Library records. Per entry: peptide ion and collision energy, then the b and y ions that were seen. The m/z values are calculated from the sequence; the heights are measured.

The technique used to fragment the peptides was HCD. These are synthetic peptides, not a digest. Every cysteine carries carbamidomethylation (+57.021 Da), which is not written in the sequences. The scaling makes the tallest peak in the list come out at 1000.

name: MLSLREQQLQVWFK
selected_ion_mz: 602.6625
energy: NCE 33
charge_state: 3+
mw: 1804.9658
peaks:
  147.113: 140  # y1
  245.132: 160  # b2
  294.181: 290  # y2
  332.164: 30  # b3
  480.261: 240  # y3
  493.758: 10  # b8++
  579.329: 110  # y4
  603.319: 50  # y9++
  614.329: 30  # b10++
  681.370: 40  # y10++
  707.388: 80  # y5
  730.392: 20  # b6
  737.912: 70  # y11++
  781.428: 1000  # y12++
  820.472: 60  # y6
  830.437: 30  # b13++
  837.970: 370  # y13++
  858.450: 30  # b7
  948.530: 20  # y7
  986.509: 40  # b8
  1099.593: 10  # b9
  1205.631: 10  # y9

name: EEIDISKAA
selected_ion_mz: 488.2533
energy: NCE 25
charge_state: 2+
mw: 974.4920
peaks:
  161.092: 110  # y2
  259.092: 410  # b2
  289.187: 120  # y3
  359.211: 260  # y7++
  372.177: 40  # b3
  376.219: 740  # y4
  487.203: 60  # b4
  489.303: 370  # y5
  600.288: 20  # b5
  604.330: 1000  # y6
  687.320: 20  # b6
  717.414: 480  # y7
  815.415: 20  # b7
  846.457: 20  # y8
  886.452: 20  # b8

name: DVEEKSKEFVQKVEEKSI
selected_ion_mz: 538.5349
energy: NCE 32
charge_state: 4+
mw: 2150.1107
peaks:
  132.102: 125  # y1
  215.103: 425  # b2
  219.134: 300  # y2
  344.145: 75  # b3
  347.229: 75  # y3
  352.695: 25  # y6++
  416.742: 25  # y7++
  473.230: 25  # b8++
  476.271: 100  # y4
  480.772: 125  # y8++
  516.275: 25  # b13+++
  517.619: 50  # y13+++
  530.306: 100  # y9++
  560.317: 125  # y14+++
  603.332: 400  # y15+++
  603.840: 150  # y10++
  605.314: 200  # y5
  645.002: 100  # b16+++
  646.346: 1000  # y16+++
  668.361: 125  # y11++
  674.013: 100  # b17+++
  679.369: 50  # y17+++
  704.383: 150  # y6
  724.375: 50  # b12++
  732.409: 50  # y12++
  775.925: 100  # y13++
  832.477: 100  # y7
  839.972: 50  # y14++
  960.536: 50  # y8

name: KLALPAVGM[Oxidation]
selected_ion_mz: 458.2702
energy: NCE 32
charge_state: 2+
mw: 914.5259
peaks:
  166.053: 660  # y1
  223.075: 1000  # y2
  242.186: 30  # b2
  313.223: 60  # b3
  322.143: 170  # y3
  393.180: 30  # y4
  426.307: 260  # b4
  490.233: 390  # y5
  523.360: 10  # b5
  594.397: 230  # b6
  603.317: 20  # y6
  693.466: 160  # b7
  750.487: 80  # b8